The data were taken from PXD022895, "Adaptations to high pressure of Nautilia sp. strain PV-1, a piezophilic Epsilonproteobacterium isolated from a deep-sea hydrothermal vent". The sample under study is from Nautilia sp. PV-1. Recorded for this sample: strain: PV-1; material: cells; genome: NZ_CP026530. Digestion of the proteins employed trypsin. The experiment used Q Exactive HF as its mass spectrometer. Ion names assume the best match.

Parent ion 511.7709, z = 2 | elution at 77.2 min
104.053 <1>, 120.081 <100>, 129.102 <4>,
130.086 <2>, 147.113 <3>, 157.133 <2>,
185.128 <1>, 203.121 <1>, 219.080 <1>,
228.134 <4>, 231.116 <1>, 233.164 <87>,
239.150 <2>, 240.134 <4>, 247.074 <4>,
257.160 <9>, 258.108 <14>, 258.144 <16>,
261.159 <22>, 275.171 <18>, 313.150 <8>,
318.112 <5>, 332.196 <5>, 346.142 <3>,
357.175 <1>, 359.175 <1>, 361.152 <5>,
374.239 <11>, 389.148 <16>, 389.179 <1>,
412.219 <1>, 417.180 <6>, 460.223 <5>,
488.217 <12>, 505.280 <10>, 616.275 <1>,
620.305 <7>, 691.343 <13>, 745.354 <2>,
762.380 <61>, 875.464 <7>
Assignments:
y1 +K	147.113
y2 +Q	275.171
y3 +V	374.239
y4 +M	505.280
y5 +D	620.305
y6 +A	691.343
y7 +A	762.380
y8 +L	875.464
b2 +FL	261.159
b3 +A	332.196
y1-18	129.102
y1-17	130.086
y2-18	257.160
y2-17	258.144
y7-17	745.354
a2	233.164
LA-28 internal	157.133
LA internal	185.128
MV-28 internal	203.121
DM-28 internal	219.080
VQ internal	228.134
MV internal	231.116
DM internal	247.074
AAD internal	258.108
ADM internal	318.112
DMV internal	346.142
MVQ internal	359.175
AADM internal	389.148
ADMV internal	417.180
imm M	104.053
imm F	120.081
Proposed sequence: FLAADMVQK, probability 0.99
Mods: none; Error: +0.6 ppm; Matched intensity: 91%; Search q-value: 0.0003; From protein: Transketolase (tkt, B9L6S7); Measured neutral mass: 1021.527 Da